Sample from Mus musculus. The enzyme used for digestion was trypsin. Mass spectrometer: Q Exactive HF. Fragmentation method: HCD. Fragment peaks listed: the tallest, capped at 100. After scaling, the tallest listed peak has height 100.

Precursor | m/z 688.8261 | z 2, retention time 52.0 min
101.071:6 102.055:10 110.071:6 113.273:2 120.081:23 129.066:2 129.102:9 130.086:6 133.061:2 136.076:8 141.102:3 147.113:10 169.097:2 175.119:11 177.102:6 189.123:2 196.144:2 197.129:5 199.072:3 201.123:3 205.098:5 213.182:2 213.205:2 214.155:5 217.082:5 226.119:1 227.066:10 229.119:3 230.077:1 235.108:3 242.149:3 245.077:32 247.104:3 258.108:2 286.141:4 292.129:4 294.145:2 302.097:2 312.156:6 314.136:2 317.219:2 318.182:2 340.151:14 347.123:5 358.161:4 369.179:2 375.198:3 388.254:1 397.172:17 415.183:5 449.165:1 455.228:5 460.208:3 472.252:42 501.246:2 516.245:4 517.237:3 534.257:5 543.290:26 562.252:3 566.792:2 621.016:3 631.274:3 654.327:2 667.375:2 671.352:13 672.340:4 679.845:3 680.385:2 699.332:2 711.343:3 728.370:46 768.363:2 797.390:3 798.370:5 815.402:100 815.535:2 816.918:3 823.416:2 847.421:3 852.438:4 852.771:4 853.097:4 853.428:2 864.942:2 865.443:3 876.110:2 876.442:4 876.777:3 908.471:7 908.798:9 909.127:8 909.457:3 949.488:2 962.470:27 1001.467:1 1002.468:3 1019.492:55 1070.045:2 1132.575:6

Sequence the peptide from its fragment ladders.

Neutral mass 1375.638 Da (precursor m/z 688.8261, 2+).

Series: y; read from: C-terminus; start: water plus a proton (19.018):
y1 175.119: +156.101 = R
y3 375.198: +200.079 = a gap consistent with A + E, or C + P
y4 472.252: +97.054 = P
y5 543.290: +71.038 = A
y6 671.352: +128.062 = Q
y7 728.370: +57.018 = G
y8 815.402: +87.032 = S
y9 962.470: +147.068 = F
y10 1019.492: +57.022 = G
y11 1132.575: +113.083 = L/I
Subtracting the last y ion from MH+: 244.07 = a gap consistent with D + E, or M(+15.99) + P

b series, N-terminal residue first, counted from a proton (1.007):
b2 245.077: +244.070 = a gap consistent with D + E, or M(+15.99) + P
b3 358.161: +113.084 = L/I
b4 415.183: +57.022 = G
b5 562.252: +147.069 = F

Partial sequence: [244.070 Da]LGFSGQAP[200.079 Da]R. Leu and Ile weigh the same, so both are written L.

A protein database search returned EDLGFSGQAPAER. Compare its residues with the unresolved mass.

244.070 = ED (calculated 244.070)
200.079 = AE (calculated 200.080)
Peptide mass: 1375.637 Da (calculated).

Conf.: 99%
Labelled peaks: 175.119 -> y1, 375.198 -> y3, 472.252 -> y4, 543.290 -> y5, 671.352 -> y6, 728.370 -> y7, 815.402 -> y8, 962.470 -> y9, 1019.492 -> y10, 1132.575 -> y11, 566.792 -> y11++, 245.077 -> b2, 358.161 -> b3, 415.183 -> b4, 562.252 -> b5, 455.228 -> y4-NH3, 654.327 -> y6-NH3, 711.343 -> y7-NH3, 797.390 -> y8-H2O, 798.370 -> y8-NH3, 501.246 -> y10-H2O++, 227.066 -> b2-H2O, 340.151 -> b3-H2O, 397.172 -> b4-H2O, 631.274 -> b6-H2O, 102.055 -> a1, 217.082 -> a2, 534.257 -> a5, 141.102 -> internal AP-CO, 169.097 -> internal AP, 177.102 -> internal GF-CO, 201.123 -> internal DL-CO, 205.098 -> internal GF, 229.119 -> internal DL, 235.108 -> internal FS, 286.141 -> internal DLG, 292.129 -> internal GFS, 318.182 -> internal LGF, 369.179 -> internal APAE, 101.071 -> Q immonium, 120.081 -> F immonium